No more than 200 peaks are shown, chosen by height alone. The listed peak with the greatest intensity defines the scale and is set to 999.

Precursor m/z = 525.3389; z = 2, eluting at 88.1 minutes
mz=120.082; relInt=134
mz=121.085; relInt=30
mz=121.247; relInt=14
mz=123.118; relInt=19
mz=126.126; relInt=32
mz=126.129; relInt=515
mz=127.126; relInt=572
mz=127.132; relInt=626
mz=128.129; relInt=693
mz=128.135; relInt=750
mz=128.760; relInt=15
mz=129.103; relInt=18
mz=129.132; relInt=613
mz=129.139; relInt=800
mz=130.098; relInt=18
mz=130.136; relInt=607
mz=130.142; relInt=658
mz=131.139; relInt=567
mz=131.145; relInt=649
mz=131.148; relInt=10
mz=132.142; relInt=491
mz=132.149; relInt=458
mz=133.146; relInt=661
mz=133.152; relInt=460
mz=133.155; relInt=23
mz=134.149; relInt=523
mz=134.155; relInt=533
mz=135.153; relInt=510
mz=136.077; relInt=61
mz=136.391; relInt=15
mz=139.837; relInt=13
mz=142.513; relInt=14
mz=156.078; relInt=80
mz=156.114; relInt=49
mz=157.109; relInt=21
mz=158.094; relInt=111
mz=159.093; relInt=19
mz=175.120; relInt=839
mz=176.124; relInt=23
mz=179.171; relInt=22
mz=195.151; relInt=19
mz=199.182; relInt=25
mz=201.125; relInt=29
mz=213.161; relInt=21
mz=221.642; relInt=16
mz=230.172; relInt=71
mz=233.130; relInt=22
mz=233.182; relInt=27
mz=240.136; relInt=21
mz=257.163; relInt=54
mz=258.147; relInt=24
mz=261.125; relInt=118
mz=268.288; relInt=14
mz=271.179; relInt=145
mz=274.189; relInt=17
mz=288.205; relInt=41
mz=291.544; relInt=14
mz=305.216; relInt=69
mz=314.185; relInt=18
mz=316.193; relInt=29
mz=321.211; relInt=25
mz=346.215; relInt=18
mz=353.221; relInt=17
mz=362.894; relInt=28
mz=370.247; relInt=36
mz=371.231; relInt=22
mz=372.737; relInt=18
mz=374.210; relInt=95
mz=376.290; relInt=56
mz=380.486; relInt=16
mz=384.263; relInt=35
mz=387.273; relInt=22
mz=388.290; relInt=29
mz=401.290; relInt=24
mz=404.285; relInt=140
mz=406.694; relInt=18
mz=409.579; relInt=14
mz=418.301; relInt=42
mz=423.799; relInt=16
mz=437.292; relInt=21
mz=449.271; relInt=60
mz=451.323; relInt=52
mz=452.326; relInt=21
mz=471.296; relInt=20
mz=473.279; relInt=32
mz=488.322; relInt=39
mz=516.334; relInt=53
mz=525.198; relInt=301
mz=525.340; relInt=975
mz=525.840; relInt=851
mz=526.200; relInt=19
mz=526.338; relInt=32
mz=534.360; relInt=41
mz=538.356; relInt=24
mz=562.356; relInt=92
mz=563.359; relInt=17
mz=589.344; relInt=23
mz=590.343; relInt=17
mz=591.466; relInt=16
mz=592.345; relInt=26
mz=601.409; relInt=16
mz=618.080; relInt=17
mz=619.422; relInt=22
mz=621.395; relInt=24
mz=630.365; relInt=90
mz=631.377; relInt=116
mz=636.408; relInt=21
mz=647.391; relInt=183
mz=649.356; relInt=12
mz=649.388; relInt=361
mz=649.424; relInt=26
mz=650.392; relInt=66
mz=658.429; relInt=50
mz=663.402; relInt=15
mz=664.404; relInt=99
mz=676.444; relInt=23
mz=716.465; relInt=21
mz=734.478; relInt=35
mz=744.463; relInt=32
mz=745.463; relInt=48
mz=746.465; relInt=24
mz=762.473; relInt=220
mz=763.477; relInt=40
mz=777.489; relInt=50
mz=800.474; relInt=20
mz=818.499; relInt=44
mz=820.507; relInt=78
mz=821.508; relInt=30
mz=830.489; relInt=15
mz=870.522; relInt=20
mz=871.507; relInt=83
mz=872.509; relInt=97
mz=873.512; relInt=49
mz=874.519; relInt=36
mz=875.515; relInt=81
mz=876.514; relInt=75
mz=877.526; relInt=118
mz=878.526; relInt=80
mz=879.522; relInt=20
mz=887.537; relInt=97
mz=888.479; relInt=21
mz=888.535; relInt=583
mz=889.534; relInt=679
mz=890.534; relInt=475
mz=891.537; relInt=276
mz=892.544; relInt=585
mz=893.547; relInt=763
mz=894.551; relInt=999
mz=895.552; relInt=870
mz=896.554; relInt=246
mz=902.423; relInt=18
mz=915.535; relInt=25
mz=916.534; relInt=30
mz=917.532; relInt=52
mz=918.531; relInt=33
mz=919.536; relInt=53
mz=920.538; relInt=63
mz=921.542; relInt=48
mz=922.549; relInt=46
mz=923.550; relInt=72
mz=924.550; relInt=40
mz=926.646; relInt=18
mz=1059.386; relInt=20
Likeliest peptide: (tmtpro)-SGLSLLR (favoured) / (tmtpro)-SGLSILR (outside chance)
I/L variants: identical fragment masses.
Observed mass: 1048.663 Da
Annotation for the leading candidate: 175.120: y1, 288.205: y2, 401.290: y3, 488.322: y4, 601.409: y5, 658.429: y6, 449.271: b2, 562.356: b3, 649.388: b4, 762.473: b5, 157.109: y1-H2O, 158.094: y1-NH3, 271.179: y2-NH3, 384.263: y3-NH3, 471.296: y4-NH3, 631.377: b4-H2O, 744.463: b5-H2O, 534.360: a3, 621.395: a4, 734.478: a5, 516.334: prec-H2O^2, 525.340: prec^2, 240.136: int. GLS-H2O, 258.147: int. GLS, 371.231: int. GLSL, 305.216: tag ion, 126.126: reporter, 126.129: reporter, 127.126: reporter, 127.132: reporter, 128.129: reporter, 128.135: reporter, 129.132: reporter, 129.139: reporter, 130.136: reporter, 130.142: reporter, 131.139: reporter, 131.145: reporter, 131.148: reporter, 132.142: reporter, 132.149: reporter, 133.146: reporter, 133.152: reporter, 133.155: reporter, 134.149: reporter, 134.155: reporter, 135.153: reporter, 176.124: y1 isotope, 525.840: prec^2 isotope, 526.338: prec^2 2nd isotope, 563.359: b3 isotope, 650.392: b4 isotope, 763.477: b5 isotope

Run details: The material is from Mus musculus. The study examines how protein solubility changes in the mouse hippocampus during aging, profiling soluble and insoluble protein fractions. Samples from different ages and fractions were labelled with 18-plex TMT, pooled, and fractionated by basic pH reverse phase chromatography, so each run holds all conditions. Sample details: run type: fraction series; material: hippocampus; fraction: 9. The enzyme used for digestion was trypsin. Recorded with HCD fragmentation (instrument: Orbitrap Exploris 480).